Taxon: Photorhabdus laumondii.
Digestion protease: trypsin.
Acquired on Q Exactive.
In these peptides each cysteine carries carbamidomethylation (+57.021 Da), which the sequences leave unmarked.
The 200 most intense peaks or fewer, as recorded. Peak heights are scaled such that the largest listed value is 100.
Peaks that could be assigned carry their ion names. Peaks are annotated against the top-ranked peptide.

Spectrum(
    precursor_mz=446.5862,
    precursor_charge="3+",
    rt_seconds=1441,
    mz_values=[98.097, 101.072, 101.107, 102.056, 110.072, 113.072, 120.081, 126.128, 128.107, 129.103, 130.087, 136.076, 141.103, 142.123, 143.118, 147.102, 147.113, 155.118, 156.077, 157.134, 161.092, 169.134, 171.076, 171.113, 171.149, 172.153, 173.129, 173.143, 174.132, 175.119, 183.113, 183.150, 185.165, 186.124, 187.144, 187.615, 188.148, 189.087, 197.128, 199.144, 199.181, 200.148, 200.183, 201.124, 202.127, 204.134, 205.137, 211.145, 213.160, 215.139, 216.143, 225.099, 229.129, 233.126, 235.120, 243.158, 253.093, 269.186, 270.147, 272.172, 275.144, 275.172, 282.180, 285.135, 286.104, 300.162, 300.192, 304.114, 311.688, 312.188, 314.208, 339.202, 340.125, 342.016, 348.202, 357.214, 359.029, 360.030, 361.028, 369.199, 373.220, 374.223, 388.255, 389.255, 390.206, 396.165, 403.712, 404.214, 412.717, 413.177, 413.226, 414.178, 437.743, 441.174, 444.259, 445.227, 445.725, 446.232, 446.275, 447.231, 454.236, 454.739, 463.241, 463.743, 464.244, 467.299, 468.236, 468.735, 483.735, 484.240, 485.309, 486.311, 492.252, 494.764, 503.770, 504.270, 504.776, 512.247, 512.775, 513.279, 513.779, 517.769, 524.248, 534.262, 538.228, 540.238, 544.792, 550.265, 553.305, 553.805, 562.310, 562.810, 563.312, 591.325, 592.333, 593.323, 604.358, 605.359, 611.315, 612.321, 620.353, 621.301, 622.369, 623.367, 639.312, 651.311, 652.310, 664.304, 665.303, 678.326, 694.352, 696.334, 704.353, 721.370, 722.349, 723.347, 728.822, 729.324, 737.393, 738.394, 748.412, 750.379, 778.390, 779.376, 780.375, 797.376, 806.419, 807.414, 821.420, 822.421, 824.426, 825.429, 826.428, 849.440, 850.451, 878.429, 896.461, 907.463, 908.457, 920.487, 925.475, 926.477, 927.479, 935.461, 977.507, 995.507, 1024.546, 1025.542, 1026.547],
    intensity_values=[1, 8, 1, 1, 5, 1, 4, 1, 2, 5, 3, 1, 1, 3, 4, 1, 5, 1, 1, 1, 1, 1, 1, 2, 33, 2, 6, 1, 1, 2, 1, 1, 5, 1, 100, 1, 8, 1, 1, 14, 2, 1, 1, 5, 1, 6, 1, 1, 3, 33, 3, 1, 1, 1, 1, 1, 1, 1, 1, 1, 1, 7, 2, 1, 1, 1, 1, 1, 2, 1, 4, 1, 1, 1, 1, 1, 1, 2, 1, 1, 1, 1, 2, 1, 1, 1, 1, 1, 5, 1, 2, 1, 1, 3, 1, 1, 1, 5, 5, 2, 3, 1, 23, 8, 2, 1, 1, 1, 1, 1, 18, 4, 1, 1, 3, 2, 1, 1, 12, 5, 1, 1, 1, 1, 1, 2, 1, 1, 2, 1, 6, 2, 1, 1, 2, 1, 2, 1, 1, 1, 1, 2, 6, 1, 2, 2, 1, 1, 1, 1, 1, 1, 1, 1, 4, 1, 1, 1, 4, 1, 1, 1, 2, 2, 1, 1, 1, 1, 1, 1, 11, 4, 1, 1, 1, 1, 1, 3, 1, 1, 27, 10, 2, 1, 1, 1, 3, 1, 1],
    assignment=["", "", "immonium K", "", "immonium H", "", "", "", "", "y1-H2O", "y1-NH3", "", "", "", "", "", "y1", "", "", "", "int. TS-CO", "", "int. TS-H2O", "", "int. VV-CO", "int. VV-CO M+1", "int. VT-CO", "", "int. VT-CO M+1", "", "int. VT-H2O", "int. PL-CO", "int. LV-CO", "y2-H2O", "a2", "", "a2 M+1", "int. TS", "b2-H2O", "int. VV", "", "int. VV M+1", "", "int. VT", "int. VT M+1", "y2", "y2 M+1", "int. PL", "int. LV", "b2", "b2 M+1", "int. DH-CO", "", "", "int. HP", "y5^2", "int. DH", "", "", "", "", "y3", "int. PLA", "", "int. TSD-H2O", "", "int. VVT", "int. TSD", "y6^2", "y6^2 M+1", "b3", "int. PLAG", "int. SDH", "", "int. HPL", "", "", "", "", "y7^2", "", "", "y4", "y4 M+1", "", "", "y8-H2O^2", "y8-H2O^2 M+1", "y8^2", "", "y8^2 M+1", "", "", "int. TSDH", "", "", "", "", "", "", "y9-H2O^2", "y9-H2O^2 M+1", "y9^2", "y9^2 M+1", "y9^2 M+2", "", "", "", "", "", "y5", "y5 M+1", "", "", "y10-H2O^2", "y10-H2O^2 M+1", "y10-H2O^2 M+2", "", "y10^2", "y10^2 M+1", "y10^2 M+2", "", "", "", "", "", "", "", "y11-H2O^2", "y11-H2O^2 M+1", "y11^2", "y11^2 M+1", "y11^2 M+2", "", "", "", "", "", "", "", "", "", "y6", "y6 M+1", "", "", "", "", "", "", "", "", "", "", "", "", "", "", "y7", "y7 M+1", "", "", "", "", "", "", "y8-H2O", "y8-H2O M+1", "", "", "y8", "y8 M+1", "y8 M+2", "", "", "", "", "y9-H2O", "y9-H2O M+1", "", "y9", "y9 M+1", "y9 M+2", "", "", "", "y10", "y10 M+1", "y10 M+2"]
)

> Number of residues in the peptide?
13 amino acid residues.

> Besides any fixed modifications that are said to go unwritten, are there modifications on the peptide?
No.

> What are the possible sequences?
TLVVTSDHPLAGK
ID confidence: firm, 99%